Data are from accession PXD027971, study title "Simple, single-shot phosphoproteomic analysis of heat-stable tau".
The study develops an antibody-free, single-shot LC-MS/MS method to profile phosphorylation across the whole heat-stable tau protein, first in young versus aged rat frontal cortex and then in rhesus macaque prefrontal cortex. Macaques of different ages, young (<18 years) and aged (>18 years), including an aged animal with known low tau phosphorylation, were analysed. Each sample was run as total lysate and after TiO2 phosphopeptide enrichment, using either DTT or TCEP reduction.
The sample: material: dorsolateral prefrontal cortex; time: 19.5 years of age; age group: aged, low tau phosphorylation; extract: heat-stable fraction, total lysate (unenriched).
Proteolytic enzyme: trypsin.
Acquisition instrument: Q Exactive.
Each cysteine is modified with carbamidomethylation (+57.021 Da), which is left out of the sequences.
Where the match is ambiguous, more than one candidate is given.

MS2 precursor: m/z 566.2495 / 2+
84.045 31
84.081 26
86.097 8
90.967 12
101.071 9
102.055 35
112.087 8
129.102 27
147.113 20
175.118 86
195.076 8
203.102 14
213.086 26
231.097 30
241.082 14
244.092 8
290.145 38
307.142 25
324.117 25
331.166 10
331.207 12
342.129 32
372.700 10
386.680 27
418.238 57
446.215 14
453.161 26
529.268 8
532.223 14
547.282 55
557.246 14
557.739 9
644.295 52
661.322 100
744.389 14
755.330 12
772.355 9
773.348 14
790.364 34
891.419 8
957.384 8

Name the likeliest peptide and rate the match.
(-17.03)-QETENEKDR
Confidence: confident, 99%
Other possibilities: none found

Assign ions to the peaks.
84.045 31 a(1)
84.081 26 imm K-NH3
86.097 8 unassigned
90.967 12 unassigned
101.071 9 imm Q
102.055 35 imm E
112.087 8 imm R-NH3
129.102 27 unassigned
147.113 20 unassigned
175.118 86 y(1)
195.076 8 unassigned
203.102 14 internal-ET-CO
213.086 26 a(2)
231.097 30 internal-ET
241.082 14 b(2)
244.092 8 internal-EN
290.145 38 y(2)
307.142 25 unassigned
324.117 25 b(3)-H2O
331.166 10 y(5)++
331.207 12 unassigned
342.129 32 b(3)
372.700 10 unassigned
386.680 27 y(6)-H2O++
418.238 57 y(3)
446.215 14 y(7)++
453.161 26 b(4)-H2O
529.268 8 y(4)-H2O
532.223 14 unassigned
547.282 55 y(4)
557.246 14 prec-H2O++
557.739 9 prec-NH3++
644.295 52 y(5)-NH3
661.322 100 y(5)
744.389 14 unassigned
755.330 12 unassigned
772.355 9 y(6)-H2O
773.348 14 y(6)-NH3
790.364 34 y(6)
891.419 8 y(7)
957.384 8 b(8)